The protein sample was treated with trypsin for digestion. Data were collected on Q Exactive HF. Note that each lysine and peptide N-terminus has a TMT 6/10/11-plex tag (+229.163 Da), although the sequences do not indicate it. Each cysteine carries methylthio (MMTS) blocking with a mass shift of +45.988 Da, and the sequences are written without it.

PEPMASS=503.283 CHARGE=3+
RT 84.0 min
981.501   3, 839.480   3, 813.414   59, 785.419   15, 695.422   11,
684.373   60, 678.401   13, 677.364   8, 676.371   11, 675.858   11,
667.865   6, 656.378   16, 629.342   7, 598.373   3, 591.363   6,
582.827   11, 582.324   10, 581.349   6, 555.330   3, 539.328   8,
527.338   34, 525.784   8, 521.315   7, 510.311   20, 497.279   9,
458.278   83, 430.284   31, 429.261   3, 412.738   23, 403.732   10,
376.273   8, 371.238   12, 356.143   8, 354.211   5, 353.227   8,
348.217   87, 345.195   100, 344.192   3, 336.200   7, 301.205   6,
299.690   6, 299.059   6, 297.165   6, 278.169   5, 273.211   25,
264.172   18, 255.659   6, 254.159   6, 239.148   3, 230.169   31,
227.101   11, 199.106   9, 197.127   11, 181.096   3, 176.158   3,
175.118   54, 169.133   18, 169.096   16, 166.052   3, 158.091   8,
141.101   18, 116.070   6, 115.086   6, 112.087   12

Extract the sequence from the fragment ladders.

The neutral mass of the precursor (m/z 503.283, 3+) is 1506.827 Da.

The y series is read from the C-terminus and starts from water plus a proton (19.018):
y1 175.118: +156.100 = R
y3 430.284: +255.166 = a gap, perhaps R + V
y4 527.338: +97.054 = P
y5 598.373: +71.035 = A
y6 695.422: +97.049 = P
What is left from the last y ion to MH+: 812.41 = a gap, left open

b-ion ladder, read starting at the N-terminus, from a single proton (1.007):
b1 345.195: +344.188 = D with the terminal +229.16
b2 458.278: +113.083 = L/I
b3 555.330: +97.052 = P
b4 684.373: +129.043 = E
b5 813.414: +129.041 = E
b7 981.501: +168.087 = a gap, perhaps A + P

Putting the steps together: DLPEEPAP[gap 255.166]R. This is not a full sequence. L = Leu or Ile.

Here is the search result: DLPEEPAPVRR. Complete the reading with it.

VR accounts for the 255.166 gap (calc. 255.170).
Total: 1506.836 Da calculated, 1506.827 Da from the precursor.

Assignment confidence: 0.99
What each peak is: 345.195 is b1+, 348.217 is y6++, 458.278 is b2+, 684.373 is b4+, 813.414 is b5+, 175.118 is y1+, 527.338 is y4+, 230.169 is cleaved tag, 430.284 is y3+, 412.738 is y7++, 510.311 is y4-NH3+, 264.172 is y4++, 169.133 is int PV-CO, 141.101 is int PA-CO, 169.096 is int PA, 656.378 is a4+, 785.419 is a5+, 678.401 is y6-NH3+, 112.087 is imm. R-NH3, 227.101 is int PE, 695.422 is y6+, 582.827 is y10++ isotope, 197.127 is int PV, 403.732 is y7-H2O++, 582.324 is y10++, 199.106 is int PE-CO, 497.279 is precursor-H2O+++, 525.784 is y9++, 353.227 is int PVR, 158.091 is y1-NH3+, 356.143 is int PEE, 521.315 is int PAPVR, 581.349 is y5-NH3+, 299.690 is y5++, 255.659 is y4-NH3++, 555.330 is b3+, 981.501 is b7+, 598.373 is y5+